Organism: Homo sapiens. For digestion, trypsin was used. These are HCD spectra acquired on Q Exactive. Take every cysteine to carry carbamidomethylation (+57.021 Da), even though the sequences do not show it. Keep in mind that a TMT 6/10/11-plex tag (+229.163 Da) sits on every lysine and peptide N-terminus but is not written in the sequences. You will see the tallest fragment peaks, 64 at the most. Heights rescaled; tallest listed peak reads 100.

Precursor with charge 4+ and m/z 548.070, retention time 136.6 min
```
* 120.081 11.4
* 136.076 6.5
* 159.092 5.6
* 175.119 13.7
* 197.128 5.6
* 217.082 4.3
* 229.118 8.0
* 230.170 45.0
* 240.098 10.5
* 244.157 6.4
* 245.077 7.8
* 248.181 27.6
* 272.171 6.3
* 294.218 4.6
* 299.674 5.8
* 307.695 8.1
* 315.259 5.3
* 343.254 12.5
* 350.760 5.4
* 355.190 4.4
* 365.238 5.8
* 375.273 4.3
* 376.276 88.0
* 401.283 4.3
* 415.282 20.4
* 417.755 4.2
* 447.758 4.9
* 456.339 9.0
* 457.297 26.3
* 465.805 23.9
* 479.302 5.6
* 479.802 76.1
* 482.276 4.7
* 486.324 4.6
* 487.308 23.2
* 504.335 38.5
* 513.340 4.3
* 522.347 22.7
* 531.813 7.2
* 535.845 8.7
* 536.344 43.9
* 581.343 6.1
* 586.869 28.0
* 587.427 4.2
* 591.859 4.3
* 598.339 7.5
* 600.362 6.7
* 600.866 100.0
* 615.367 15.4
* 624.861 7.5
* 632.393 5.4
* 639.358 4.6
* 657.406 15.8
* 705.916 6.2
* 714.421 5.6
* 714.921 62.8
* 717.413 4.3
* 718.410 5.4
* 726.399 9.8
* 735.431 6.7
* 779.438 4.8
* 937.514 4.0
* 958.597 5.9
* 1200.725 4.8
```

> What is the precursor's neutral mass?
The expression (m/z − 1.00728) × 4 evaluates to 2188.251 Da.

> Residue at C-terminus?
That is lysine (K).

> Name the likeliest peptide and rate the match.
KLEELELDEQQK
Posterior probability: 0.99

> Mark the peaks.
y1 at 376.276 | y2 at 504.335 | y3 at 632.393 | b1 at 587.427 | b1²⁺ at 294.218 | b2²⁺ at 350.760 | b3²⁺ at 415.282 | b4 at 958.597 | b4²⁺ at 479.802 | b5²⁺ at 536.344 | b6 at 1200.725 | b6²⁺ at 600.866 | b7²⁺ at 657.406 | b8²⁺ at 714.921 | b9²⁺ at 779.438 | y2-H2O at 486.324 | y2-NH3 at 487.308 | y2-NH3²⁺ at 244.157 | y3-NH3 at 615.367 | b6-H2O²⁺ at 591.859 | b8-H2O²⁺ at 705.916 | int DE-CO at 217.082 | int LD at 229.118 | int DE at 245.077 | whole tag at 230.170

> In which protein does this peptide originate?
Dual specificity mitogen-activated protein kinase kinase 2 (MAP2K2, P36507), residues 40 to 51.

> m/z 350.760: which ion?
The peak at m/z 350.760 is the ion b2²⁺, which here means the first 2 residues (KL), charge 2+.

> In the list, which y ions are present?
y1, y2 and y3.

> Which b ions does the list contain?
b1, b2, b3, b4, b5, b6, b7, b8 and b9.